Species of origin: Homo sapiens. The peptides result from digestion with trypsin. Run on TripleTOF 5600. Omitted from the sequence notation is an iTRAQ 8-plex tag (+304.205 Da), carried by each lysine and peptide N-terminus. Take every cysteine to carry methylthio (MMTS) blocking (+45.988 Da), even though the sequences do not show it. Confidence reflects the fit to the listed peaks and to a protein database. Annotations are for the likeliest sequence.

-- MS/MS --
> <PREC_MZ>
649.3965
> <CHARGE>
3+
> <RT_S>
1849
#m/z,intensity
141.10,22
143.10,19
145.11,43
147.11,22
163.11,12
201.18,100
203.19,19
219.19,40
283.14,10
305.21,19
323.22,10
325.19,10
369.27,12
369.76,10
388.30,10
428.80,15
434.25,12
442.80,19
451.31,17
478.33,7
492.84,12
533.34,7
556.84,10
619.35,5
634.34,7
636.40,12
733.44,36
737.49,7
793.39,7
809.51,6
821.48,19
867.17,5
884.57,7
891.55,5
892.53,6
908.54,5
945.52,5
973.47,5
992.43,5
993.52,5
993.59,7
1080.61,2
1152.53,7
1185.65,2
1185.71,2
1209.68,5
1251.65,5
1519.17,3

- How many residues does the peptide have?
  It has 9 residues.

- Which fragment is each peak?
  451.31 y(1), 733.44 y(4), 1209.68 y(8), 737.49 b(1), 884.57 b(2), 442.80 b(2) 2+, 556.84 b(4) 2+, 945.52 y(6)-H2O, 305.21 cleaved tag

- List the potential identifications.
  KFVETPGQK
ID confidence: 99%